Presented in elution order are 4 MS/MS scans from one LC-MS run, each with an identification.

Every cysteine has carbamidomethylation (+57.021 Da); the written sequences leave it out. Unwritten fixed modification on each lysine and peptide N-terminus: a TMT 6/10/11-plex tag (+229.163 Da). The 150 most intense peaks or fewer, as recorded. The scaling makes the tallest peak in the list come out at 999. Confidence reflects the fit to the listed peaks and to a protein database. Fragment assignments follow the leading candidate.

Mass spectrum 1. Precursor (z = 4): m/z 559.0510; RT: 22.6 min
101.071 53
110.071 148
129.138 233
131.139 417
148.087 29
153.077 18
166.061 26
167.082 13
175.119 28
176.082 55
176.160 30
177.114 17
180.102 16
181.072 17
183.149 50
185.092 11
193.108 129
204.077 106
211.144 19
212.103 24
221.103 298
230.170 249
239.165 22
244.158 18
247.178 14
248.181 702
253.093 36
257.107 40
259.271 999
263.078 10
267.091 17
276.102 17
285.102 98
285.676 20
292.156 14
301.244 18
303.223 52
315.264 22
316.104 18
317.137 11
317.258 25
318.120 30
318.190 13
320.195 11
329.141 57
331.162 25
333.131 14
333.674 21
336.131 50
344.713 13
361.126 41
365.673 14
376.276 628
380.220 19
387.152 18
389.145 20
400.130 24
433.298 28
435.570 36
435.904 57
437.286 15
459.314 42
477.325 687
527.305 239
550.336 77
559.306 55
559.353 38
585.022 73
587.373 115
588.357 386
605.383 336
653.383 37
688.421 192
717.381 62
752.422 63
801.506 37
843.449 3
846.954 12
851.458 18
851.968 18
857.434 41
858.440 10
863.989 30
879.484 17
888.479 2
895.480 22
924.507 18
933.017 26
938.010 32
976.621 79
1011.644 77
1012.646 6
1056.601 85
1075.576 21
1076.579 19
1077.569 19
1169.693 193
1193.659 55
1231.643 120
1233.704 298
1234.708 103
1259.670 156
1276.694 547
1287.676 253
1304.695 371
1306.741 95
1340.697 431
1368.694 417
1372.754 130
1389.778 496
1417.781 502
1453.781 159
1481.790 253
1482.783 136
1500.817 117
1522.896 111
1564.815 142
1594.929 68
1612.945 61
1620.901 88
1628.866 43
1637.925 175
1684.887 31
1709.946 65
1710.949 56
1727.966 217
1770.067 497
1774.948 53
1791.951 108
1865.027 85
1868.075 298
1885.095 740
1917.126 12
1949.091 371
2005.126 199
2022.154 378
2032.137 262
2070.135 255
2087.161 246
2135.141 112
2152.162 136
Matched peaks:
376.276	y1+
477.325	y2+
239.165	y2++
605.383	y3+
752.422	y4+
365.673	b4++
1368.694	b10+
1481.790	b11+
459.314	y2-H2O+
587.373	y3-H2O+
588.357	y3-NH3+
688.421	y4-CH4SO+
801.506	y5-CH4SO+
1011.644	y7-CH4SO+
851.458	y13-H2O++
1304.695	b10-CH4SO+
1417.781	b11-CH4SO+
1564.815	b12-CH4SO+
1340.697	a10+
1453.781	a11+
101.071	immonium Q
110.071	immonium H
230.170	cleaved tag
129.138	tag reporter
131.139	tag reporter
1012.646	y7-CH4SO+ iso1
1482.783	b11+ iso1
ID: M[Oxidation]HDTSGQRPIIM[Oxidation]QTK (confidence 0.90)

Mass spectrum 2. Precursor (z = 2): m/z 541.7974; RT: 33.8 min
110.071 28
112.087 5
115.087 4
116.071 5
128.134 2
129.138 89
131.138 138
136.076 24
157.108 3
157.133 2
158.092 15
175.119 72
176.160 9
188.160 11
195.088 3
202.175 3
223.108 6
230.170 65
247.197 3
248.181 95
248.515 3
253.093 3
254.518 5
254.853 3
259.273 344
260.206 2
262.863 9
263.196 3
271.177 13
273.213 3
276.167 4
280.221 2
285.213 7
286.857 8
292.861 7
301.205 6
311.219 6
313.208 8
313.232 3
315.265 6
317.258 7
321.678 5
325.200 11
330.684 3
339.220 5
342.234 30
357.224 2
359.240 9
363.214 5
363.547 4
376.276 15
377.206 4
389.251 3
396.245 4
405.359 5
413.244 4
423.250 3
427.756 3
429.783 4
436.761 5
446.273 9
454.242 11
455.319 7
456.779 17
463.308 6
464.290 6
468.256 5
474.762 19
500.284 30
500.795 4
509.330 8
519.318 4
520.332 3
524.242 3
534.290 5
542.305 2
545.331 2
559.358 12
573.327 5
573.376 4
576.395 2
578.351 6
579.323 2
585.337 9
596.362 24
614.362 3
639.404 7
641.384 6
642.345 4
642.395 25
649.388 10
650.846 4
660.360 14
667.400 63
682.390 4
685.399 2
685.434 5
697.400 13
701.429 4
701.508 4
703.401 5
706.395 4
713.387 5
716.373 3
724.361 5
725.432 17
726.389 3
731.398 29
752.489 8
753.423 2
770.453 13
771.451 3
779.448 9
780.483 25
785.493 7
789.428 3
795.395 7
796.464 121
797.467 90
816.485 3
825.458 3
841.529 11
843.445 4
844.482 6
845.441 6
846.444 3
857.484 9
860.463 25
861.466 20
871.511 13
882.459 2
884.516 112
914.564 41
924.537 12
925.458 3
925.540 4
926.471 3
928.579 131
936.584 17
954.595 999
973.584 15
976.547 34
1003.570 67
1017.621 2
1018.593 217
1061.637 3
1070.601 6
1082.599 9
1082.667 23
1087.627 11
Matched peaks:
175.119	y1+
359.240	y3+
446.273	y4+
559.358	y5+
706.395	y6+
377.206	b1+
524.242	b2+
724.361	b4+
795.395	b5+
157.108	y1-H2O+
158.092	y1-NH3+
271.177	y2-NH3+
642.395	y6-CH4SO+
573.327	b3-CH4SO+
660.360	b4-CH4SO+
731.398	b5-CH4SO+
844.482	b6-CH4SO+
112.087	immonium R-NH3
230.170	cleaved tag
128.134	tag reporter
129.138	tag reporter
131.138	tag reporter
ID: M[Oxidation]M[Oxidation]LSALR (confidence 0.90)

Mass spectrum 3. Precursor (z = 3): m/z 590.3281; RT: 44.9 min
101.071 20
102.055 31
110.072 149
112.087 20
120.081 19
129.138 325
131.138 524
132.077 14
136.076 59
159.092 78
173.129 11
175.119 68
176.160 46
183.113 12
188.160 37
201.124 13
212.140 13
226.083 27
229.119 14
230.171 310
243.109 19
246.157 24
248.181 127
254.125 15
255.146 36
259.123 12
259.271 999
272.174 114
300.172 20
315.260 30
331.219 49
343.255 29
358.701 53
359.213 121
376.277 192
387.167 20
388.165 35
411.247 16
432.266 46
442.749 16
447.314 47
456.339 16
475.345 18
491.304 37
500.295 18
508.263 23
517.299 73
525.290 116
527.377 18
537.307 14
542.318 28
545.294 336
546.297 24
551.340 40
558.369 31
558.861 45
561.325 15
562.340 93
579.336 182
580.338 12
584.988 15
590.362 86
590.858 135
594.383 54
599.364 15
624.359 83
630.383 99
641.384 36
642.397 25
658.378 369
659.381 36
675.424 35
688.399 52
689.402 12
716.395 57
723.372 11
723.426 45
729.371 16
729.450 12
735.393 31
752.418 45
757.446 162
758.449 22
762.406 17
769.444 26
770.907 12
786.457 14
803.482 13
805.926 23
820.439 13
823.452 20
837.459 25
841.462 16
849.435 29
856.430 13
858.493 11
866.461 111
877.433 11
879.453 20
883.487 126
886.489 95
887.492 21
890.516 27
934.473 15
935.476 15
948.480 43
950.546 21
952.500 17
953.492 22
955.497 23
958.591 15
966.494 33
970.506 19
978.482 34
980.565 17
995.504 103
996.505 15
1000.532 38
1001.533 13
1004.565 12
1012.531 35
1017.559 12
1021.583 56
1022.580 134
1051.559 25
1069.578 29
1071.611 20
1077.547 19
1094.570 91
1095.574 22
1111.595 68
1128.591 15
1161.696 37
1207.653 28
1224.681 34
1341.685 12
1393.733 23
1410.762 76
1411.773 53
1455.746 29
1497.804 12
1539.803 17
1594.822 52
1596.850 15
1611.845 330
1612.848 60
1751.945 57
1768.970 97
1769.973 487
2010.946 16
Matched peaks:
175.119	y1+
272.174	y2+
542.318	y4+
641.384	y5+
769.444	y6+
883.487	y7+
1012.531	y8+
1111.595	y9+
1224.681	y10+
1410.762	y11+
359.213	b1+
545.294	b2+
658.378	b3+
757.446	b4+
886.489	b5+
1000.532	b6+
1128.591	b7+
1497.804	b10+
255.146	y2-NH3+
411.247	y3-NH3+
525.290	y4-NH3+
624.359	y5-NH3+
752.418	y6-NH3+
866.461	y7-NH3+
995.504	y8-NH3+
1094.570	y9-NH3+
1207.653	y10-NH3+
1393.733	y11-NH3+
331.219	a1+
517.299	a2+
630.383	a3+
729.450	a4+
858.493	a5+
1768.970	parent+
101.071	immonium Q
102.055	immonium E
112.087	immonium R-NH3
159.092	immonium W
230.171	cleaved tag
129.138	tag reporter
131.138	tag reporter
546.297	b2+ iso1
659.381	b3+ iso1
758.449	b4+ iso1
887.492	b5+ iso1
996.505	y8-NH3+ iso1
1001.533	b6+ iso1
1095.574	y9-NH3+ iso1
1411.773	y11+ iso1
ID: EWIVENQVNRPR (confidence 0.99)

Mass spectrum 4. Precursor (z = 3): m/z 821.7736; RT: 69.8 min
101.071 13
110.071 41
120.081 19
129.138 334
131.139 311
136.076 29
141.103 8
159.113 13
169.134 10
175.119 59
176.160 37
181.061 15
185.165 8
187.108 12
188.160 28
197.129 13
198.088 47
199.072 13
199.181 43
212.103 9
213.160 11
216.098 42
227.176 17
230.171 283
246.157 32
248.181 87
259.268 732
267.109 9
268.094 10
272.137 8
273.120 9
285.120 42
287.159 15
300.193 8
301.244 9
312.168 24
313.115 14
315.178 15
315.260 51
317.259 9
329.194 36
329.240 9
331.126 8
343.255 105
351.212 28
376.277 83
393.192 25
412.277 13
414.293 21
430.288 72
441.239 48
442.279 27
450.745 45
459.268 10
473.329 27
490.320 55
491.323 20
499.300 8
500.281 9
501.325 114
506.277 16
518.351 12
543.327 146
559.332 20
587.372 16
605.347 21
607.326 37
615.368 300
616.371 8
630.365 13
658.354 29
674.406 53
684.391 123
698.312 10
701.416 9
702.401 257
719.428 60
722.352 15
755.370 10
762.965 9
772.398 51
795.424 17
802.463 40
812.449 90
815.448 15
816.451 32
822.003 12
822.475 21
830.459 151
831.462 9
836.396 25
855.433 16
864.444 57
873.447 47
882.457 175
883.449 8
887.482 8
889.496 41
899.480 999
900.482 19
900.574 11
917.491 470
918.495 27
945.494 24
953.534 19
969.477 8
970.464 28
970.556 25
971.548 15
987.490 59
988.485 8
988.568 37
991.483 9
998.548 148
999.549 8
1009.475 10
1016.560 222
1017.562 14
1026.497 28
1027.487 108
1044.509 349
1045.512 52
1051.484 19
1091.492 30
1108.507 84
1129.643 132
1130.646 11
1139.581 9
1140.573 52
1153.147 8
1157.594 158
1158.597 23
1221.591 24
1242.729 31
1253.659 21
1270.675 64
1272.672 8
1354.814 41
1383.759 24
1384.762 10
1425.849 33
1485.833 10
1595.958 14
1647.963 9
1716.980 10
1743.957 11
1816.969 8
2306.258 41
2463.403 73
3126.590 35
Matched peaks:
175.119	y1+
246.157	y2+
393.192	y3+
506.277	y4+
607.326	y5+
722.352	y6+
836.396	y7+
1051.484	y9+
1108.507	y10+
1221.591	y11+
343.255	b1+
430.288	b2+
501.325	b3+
615.368	b4+
702.401	b5+
830.459	b6+
917.491	b7+
1016.560	b8+
1129.643	b9+
1242.729	b10+
329.194	y3-CH4SO+
442.279	y4-CH4SO+
543.327	y5-CH4SO+
658.354	y6-CH4SO+
772.398	y7-CH4SO+
873.447	y8-CH4SO+
987.490	y9-CH4SO+
1044.509	y10-CH4SO+
1091.492	y10-NH3+
1157.594	y11-CH4SO+
1270.675	y12-CH4SO+
1383.759	y13-CH4SO+
412.277	b2-H2O+
684.391	b5-H2O+
812.449	b6-H2O+
899.480	b7-H2O+
998.548	b8-H2O+
315.260	a1+
473.329	a3+
587.372	a4+
674.406	a5+
802.463	a6+
889.496	a7+
988.568	a8+
159.113	internal-SV-CO
185.165	internal-VL-CO
187.108	internal-SV
198.088	internal-SQ-H2O
199.181	internal-LL-CO
213.160	internal-VL
216.098	internal-SQ
227.176	internal-LL
273.120	internal-SAN
300.193	internal-SVL
313.115	internal-TND-H2O
331.126	internal-TND
101.071	immonium Q
230.171	cleaved tag
129.138	tag reporter
131.139	tag reporter
616.371	b4+ iso1
831.462	b6+ iso1
900.482	b7-H2O+ iso1
918.495	b7+ iso1
988.485	y9-CH4SO+ iso1
999.549	b8-H2O+ iso1
1017.562	b8+ iso1
1045.512	y10-CH4SO+ iso1
1130.646	b9+ iso1
1158.597	y11-CH4SO+ iso1
1384.762	y13-CH4SO+ iso1
ID: ISANSQSVLLIGNTNDTIM[Oxidation]AR (confidence 0.99)

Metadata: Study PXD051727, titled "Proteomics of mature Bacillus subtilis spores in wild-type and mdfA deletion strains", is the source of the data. The material is from Bacillus subtilis PY79. Sample details: strain: PY79; material: mature spores; extract: high pH reversed-phase peptide fraction; fraction: 5. Digestion protease: trypsin. The peptides were measured on Orbitrap Fusion.